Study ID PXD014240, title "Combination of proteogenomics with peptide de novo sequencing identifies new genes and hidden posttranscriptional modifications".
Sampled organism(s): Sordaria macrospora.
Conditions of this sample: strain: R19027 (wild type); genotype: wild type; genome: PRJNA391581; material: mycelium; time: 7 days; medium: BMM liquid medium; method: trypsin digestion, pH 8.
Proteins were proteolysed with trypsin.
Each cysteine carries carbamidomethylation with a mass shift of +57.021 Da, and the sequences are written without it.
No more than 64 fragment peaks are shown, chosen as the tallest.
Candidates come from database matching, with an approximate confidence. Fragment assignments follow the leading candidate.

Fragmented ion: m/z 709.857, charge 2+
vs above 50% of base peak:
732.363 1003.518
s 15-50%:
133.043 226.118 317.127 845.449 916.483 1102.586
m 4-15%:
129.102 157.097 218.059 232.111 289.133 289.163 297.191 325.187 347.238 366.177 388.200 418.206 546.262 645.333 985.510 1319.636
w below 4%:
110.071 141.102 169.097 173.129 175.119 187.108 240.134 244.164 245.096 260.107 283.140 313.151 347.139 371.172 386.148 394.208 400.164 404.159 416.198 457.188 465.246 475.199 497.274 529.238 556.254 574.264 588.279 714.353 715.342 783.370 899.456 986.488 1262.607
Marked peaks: 175.119 is y1, 289.163 is y2, 418.206 is y3, 546.262 is y4, 645.333 is y5, 732.363 is y6, 845.449 is y7, 916.483 is y8, 1003.518 is y9, 1102.586 is y10, 1262.607 is y11, 1319.636 is y12, 157.097 is b2, 317.127 is b3, 416.198 is b4, 574.264 is b6, 529.238 is y4-NH3, 714.353 is y6-H2O, 715.342 is y6-NH3, 899.456 is y8-NH3, 985.510 is y9-H2O, 986.488 is y9-NH3, 556.254 is b6-H2O, 129.102 is a2, 289.133 is a3, 388.200 is a4, 169.097 is internal VS-H2O, 187.108 is internal VS, 218.059 is internal GC, 232.111 is internal CV-CO, 260.107 is internal CV, 347.139 is internal CVS, 404.159 is internal GCVS, 133.043 is C(cam) immonium
Likeliest peptide: VGCVSALSVQENR
Probability: 99%
Modified residues: only the fixed ones; Calculated monoisotopic mass: 1417.6984 Da; Share of listed intensity explained: 83%; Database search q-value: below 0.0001; Protein: Uncharacterized protein (SMACR_07505, A0A8S8ZHL2); Organism: Sordaria macrospora; Measured neutral mass: 1417.699 Da